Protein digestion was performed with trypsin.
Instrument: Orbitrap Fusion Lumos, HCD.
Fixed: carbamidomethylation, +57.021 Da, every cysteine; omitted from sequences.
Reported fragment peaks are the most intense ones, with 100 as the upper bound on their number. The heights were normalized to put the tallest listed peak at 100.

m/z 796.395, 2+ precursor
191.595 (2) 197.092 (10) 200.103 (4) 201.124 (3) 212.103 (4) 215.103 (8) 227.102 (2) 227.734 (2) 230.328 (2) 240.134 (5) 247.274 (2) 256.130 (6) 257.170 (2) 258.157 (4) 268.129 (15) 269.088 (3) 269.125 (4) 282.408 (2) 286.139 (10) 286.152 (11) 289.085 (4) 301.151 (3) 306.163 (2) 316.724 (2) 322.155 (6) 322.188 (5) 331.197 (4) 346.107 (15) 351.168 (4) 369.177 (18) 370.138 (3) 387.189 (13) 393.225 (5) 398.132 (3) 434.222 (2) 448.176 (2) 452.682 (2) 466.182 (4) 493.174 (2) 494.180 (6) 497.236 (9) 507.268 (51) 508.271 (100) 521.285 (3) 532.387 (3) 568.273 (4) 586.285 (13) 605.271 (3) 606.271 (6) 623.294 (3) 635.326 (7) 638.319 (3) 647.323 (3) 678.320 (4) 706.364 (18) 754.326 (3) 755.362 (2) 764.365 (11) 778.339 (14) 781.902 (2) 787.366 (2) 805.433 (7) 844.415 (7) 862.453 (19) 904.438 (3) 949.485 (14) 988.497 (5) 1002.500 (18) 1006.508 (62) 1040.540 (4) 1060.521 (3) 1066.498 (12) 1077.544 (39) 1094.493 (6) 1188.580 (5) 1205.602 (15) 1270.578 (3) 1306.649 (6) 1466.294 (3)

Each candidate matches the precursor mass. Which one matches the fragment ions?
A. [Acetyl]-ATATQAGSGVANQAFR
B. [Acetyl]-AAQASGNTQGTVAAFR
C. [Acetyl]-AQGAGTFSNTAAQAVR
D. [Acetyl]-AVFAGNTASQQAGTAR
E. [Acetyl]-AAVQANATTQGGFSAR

Choose A, [Acetyl]-ATATQAGSGVANQAFR.

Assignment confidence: 99%
Fragment annotation: 1006.51 (y10), 1077.54 (y11), 862.45 (y8), 369.18 (b4-H2O), 706.36 (y6), 268.13 (b3-H2O), 1205.60 (y12), 949.49 (y9), 586.29 (b6), 387.19 (b4), 286.14 (b3), 197.09 (b2-H2O), 497.24 (b5-H2O), 215.10 (b2), 635.33 (y5), 805.43 (y7), 1306.65 (y13), 393.23 (y3), 988.50 (y10-H2O), 1188.58 (y12-NH3), 322.19 (y2), 200.10 (int QA), 568.27 (b6-H2O), 1060.52 (y11-NH3), 301.15 (int ATQ), 521.29 (y4), 787.37 (b9)